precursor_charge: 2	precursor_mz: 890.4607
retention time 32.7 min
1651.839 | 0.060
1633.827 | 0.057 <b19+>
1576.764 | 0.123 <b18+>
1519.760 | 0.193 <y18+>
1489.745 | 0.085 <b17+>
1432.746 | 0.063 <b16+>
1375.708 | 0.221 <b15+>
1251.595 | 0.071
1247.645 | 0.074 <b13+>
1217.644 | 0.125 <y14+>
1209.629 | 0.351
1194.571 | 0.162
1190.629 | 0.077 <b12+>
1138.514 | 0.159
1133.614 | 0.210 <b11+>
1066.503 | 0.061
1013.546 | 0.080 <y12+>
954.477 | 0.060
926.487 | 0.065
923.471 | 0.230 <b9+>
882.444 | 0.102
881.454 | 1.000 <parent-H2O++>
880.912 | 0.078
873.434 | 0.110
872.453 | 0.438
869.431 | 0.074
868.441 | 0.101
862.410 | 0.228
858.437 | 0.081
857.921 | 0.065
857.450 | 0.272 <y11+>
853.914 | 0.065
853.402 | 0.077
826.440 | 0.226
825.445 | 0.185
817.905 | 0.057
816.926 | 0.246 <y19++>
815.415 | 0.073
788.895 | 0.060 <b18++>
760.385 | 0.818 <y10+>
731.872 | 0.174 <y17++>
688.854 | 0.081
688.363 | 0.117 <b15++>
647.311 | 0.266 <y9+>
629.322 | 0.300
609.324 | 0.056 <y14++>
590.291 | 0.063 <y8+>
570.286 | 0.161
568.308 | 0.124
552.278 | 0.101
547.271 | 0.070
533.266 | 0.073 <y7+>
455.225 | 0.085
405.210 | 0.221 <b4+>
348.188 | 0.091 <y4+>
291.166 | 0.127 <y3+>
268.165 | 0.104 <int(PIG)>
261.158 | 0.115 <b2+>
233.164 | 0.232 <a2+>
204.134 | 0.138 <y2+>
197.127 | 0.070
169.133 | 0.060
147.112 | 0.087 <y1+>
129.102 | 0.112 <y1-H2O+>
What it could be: {"FLGSGTGFRPIGGGAGGSGK": "very high, 99%"}
PTMs: none | Elemental formula: C78H122N24O24 | Calculated monoisotopic mass: 1778.9064 Da | Share of listed intensity explained: 60% | Bond coverage: 16 of 19 | Precursor neutral mass: 1778.907 Da

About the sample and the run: Conditions of this sample: run type: standard. The spectra were recorded with HCD fragmentation. Sample: chemically synthesised peptides.